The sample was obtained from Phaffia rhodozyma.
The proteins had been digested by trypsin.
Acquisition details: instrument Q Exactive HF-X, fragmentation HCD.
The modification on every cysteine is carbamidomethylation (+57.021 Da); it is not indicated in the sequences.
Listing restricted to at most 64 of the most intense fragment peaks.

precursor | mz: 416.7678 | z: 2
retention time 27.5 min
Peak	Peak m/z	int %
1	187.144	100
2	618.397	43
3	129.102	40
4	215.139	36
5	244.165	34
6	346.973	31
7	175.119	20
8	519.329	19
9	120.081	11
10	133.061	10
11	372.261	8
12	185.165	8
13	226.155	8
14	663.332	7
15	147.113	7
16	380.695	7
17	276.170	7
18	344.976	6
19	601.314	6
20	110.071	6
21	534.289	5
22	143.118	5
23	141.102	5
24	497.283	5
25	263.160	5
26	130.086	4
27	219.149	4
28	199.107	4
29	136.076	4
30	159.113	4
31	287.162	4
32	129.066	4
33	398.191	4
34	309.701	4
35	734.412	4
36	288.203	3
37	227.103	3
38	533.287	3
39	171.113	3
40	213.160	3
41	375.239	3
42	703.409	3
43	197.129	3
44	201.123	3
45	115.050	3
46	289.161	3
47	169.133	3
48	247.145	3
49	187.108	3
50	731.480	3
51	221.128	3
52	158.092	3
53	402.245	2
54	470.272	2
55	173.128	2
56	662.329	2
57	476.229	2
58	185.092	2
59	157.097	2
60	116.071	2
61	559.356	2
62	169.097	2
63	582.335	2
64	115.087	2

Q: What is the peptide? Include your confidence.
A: TLVFKPK
Confidence in the match: secure, 99%
Not ruled out: none

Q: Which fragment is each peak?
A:
147.113,y1
244.165,y2
372.261,y3
519.329,y4
618.397,y5
309.701,y5++
731.480,y6
215.139,b2
129.102,y1-H2O
130.086,y1-NH3
226.155,y2-H2O
197.129,b2-H2O
187.144,a2
185.165,int(LV-CO)
213.160,int(LV)
219.149,int(VF-CO)
247.145,int(VF)
276.170,int(FK)
375.239,int(VFK)
120.081,imm(F)
Looks chimeric with: APEMLGGR, charge 2, m/z 415.71; its peaks: b2 169.097, y1 175.119, y3 289.161, y4 402.245, y5 533.287, y6 662.329